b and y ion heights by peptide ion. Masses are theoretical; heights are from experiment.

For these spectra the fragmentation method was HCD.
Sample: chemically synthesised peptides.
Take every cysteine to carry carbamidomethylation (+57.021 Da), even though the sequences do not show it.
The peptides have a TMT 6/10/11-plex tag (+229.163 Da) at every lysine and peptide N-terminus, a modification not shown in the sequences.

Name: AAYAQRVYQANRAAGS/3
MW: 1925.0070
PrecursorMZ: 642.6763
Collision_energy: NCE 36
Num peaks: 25
106.050 13 y1
163.071 30 y2
234.108 6 y3
301.207 37 b1
372.244 34 b2
445.756 87 b6(2+)
461.247 9 y5
495.290 24 b7(2+)
535.308 100 b3
575.290 30 y6
576.822 36 b8(2+)
596.813 11 y11(2+)
606.345 100 b4
640.851 81 b9(2+)
646.327 68 y7
660.842 11 y12(2+)
676.370 55 b10(2+)
696.361 18 y13(2+)
733.391 62 b11(2+)
734.403 51 b5
774.385 62 y8
777.892 11 y14(2+)
813.411 59 y15(2+)
937.449 95 y9
1036.517 61 y10

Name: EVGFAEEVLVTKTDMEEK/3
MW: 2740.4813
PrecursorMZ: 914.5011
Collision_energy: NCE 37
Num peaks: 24
359.213 100 b1
376.276 91 y1
458.281 41 b2
505.318 24 y2
515.303 33 b3
662.371 26 b4
669.871 15 y7(2+)
720.394 25 y8(2+)
733.408 31 b5
765.401 63 y4
769.929 15 y9(2+)
826.471 24 y10(2+)
862.451 34 b6
876.005 22 y11(2+)
880.428 11 y5
881.014 16 b12(2+)
981.476 28 y6
989.051 41 b14(2+)
991.493 46 b7
1040.566 10 y14(2+)
1090.562 37 b8
1183.614 9 b17(2+)
1203.646 23 b9
1302.714 13 b10

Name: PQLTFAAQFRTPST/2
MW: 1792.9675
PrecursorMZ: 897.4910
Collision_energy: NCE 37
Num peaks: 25
120.066 2 y1
207.098 8 y2
304.150 40 y3
327.223 4 b1
405.198 17 y4
455.282 100 b2
561.299 10 y5
568.366 54 b3
669.413 44 b4
695.396 55 b10(2+)
708.367 10 y6
745.919 16 b11(2+)
816.482 39 b5
836.426 7 y7
837.962 13 b13(2+)
887.519 47 b6
907.463 14 y8
958.556 37 b7
978.500 18 y9
1086.615 27 b8
1125.569 23 y10
1226.616 31 y11
1233.683 12 b9
1339.700 17 y12
1467.759 7 y13

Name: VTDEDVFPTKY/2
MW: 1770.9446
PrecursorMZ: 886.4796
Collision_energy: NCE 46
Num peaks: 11
329.239 22 b1
430.286 7 b2
539.339 10 y2
545.313 34 b3
640.387 5 y3
674.356 11 b4
737.440 22 y4
789.383 100 b5
884.508 4 y5
888.451 11 b6
1035.520 4 b7

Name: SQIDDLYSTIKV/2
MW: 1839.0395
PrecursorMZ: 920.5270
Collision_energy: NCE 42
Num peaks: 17
317.202 40 b1
445.261 58 b2
475.344 43 y2
558.345 16 b3
588.428 14 y3
673.372 39 b4
689.476 10 y4
776.508 18 y5
788.399 100 b5
901.483 31 b6
939.571 9 y6
1052.655 6 y7
1064.546 13 b7
1151.578 6 b8
1167.682 4 y8
1252.626 2 b9
1282.709 3 y9

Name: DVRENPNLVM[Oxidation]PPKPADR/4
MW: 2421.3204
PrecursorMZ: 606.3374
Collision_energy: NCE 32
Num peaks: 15
175.119 88 y1
345.197 100 b1
422.230 25 b5(2+)
458.236 25 y4
505.303 50 y7(2+)
527.778 25 b7(2+)
578.821 25 y8(2+)
584.320 62 b8(2+)
628.355 12 y9(2+)
633.854 50 b9(2+)
655.705 25 b13(3+)
693.384 75 y16(3+)
707.372 25 b10(2+)
729.409 38 b4
750.077 38 b16(3+)

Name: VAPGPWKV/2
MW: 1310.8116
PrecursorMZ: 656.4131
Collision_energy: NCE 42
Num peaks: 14
329.239 100 b1
379.742 5 y4(2+)
400.276 68 b2
456.779 3 y6(2+)
475.344 27 y2
497.328 3 b3
554.350 12 b4
597.874 2 b7(2+)
661.423 7 y3
758.476 21 y4
815.498 20 y5
837.482 2 b6
912.550 36 y6
983.588 12 y7